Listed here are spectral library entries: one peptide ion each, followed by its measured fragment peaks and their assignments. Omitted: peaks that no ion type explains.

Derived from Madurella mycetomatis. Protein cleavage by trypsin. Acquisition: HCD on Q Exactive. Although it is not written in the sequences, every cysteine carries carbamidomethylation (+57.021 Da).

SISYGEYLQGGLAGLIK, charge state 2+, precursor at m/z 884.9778
(147.113) 158 [y1+]
(173.128) 999 [a2+]
(187.071) 196 [internal GE]
(201.123) 523 [b2+]
(221.092) 112 [internal YG]
(223.107) 658 [internal SY-CO]
(242.149) 200 [internal LQ]
(251.102) 290 [internal SY]
(260.196) 266 [y2+]
(270.144) 382 [b3-H2O+]
(288.155) 249 [b3+]
(299.171) 100 [internal LQG]
(308.124) 220 [internal SYG]
(350.135) 445 [internal YGE]
(356.192) 119 [internal LQGG]
(430.302) 386 [y4+]
(437.167) 123 [internal SYGE]
(501.337) 370 [y5+]
(614.420) 101 [y6+]
(671.445) 208 [y7+]
(728.466) 535 [y8+]
(839.500) 400 [y9-NH3+]
(856.529) 276 [y9+]
(969.607) 409 [y10+]
(1132.678) 311 [y11+]
(1318.752) 257 [y13+]
(1568.836) 99 [y15+]
Conf.: 0.99